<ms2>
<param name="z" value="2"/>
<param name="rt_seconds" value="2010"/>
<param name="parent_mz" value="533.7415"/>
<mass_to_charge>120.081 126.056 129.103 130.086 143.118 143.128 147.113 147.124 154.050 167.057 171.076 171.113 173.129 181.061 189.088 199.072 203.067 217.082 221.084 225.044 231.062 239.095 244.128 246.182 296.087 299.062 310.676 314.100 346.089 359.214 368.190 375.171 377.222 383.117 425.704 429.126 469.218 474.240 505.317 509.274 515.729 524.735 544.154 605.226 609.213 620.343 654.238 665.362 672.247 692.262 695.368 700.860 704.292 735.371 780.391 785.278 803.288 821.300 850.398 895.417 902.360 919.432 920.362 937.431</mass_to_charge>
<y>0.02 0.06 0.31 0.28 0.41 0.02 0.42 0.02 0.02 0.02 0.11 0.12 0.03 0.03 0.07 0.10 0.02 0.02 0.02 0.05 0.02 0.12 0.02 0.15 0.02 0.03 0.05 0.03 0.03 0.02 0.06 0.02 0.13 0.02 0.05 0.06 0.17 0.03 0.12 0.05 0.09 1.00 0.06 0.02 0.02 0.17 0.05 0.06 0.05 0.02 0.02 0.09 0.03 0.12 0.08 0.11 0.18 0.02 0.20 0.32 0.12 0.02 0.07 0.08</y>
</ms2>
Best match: ESDDDKMVK
Match probability: 99%
Formula: C42H71N11O19S
Mass error: +3.4 ppm
Species: Homo sapiens
Observed mass: 1065.468 Da
Ions assigned: parent-H2O++ (524.735) | y1 (147.113) | y1-H2O (129.103) | y1-NH3 (130.086) | y7 (850.398) | b7-H2O (803.288) | y8++ (469.218) | y5 (620.343) | y2 (246.182) | y3 (377.222) | y6 (735.371) | y4 (505.317) | b8-H2O (902.360) | b2-H2O (199.072) | y8 (937.431) | a2 (189.088) | b8 (920.362) | y6++ (368.190) | b4-H2O (429.126) | b5-H2O (544.154) | y5++ (310.676) | y7++ (425.704) | b6-H2O (672.247) | b3-H2O (314.100) | DKMV internal (474.240) | DDD internal (346.089) | DD internal (231.062) | b7 (821.300) | DK internal (244.128) | b2 (217.082) | y3-H2O (359.214) | DKM internal (375.171) | SD internal (203.067)

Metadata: In terms of species, the sample is from Homo sapiens. Precursors were fragmented using HCD.